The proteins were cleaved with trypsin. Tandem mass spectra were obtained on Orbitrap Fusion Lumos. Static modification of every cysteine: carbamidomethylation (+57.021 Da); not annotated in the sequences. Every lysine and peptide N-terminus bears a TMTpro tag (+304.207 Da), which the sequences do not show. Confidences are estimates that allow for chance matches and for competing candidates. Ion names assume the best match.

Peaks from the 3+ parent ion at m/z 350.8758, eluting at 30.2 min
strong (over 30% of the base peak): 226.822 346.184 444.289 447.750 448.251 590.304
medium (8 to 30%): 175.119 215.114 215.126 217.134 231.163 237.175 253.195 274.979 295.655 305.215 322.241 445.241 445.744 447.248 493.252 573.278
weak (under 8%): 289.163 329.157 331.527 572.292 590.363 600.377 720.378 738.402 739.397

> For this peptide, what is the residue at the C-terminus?
Arginine, symbol R.

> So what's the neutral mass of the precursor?
It comes to 1049.606 Da, via (m/z − 1.00728) × 3.

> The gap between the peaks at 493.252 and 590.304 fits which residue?
gap=97.052; residue=proline (P); residue mass=97.053

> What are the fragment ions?
y1 (175.119) | y3 (289.163) | y4 (346.184) | y5 (493.252) | y6 (590.304) | y6(2+) (295.655) | b1(2+) (231.163) | y2-NH3 (215.114) | y4-NH3 (329.157) | y6-NH3 (573.278) | cleaved tag (305.215)

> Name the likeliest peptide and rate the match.
- RPFGGGR, confident

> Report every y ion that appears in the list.
y1, y3, y4, y5 and y6.